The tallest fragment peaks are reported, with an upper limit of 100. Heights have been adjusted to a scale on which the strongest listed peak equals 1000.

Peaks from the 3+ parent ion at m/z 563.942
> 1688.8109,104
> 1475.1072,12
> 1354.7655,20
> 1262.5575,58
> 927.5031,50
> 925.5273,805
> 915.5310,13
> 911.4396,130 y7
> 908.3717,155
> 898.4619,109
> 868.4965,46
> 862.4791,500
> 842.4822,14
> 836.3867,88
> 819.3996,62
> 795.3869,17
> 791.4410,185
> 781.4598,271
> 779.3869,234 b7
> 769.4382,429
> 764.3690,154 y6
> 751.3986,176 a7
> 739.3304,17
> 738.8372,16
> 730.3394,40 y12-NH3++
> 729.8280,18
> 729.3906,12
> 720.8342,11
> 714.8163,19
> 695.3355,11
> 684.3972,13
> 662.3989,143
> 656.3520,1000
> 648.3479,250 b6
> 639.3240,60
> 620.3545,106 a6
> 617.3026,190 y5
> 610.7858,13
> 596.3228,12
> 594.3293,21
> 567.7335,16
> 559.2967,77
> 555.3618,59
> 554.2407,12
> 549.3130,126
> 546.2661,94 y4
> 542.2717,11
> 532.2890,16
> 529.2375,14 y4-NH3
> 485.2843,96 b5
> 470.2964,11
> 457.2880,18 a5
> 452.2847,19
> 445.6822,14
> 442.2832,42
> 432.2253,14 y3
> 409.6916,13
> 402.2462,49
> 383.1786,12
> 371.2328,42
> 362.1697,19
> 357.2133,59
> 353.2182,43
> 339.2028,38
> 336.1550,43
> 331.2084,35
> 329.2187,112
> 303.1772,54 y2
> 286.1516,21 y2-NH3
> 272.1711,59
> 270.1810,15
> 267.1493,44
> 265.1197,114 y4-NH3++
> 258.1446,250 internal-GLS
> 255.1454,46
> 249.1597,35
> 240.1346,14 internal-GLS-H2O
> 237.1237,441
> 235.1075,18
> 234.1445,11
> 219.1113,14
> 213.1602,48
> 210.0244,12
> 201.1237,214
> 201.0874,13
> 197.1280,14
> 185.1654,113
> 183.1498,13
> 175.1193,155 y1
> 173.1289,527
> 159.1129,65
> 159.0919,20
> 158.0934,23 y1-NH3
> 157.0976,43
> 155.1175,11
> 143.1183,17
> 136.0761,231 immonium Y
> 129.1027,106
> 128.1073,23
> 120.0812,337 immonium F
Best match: RGLSAYMFFANEQR - high
Chemical formula: C75H112N22O21S
Bond coverage: 9 of 13
From protein: Non-histone chromosomal protein 6 (BJF96_g7740, A0A444RY66)
Protein positions: 125-138
Species: Verticillium dahliae
Neutral mass: 1688.804 Da
Order not fixed by the main ion series: R1-A5

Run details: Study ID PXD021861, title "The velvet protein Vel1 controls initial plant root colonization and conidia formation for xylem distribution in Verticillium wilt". The material is from Verticillium dahliae JR2. The sample: strain: JR2; material: mycelium; medium: potato dextrose medium; time: 72 h growth; extract: GFP-Trap affinity pull-down. The digest was prepared with trypsin. These spectra were measured on Q Exactive HF. Where isotope peaks gave a fragment's charge, it was converted to its singly charged m/z.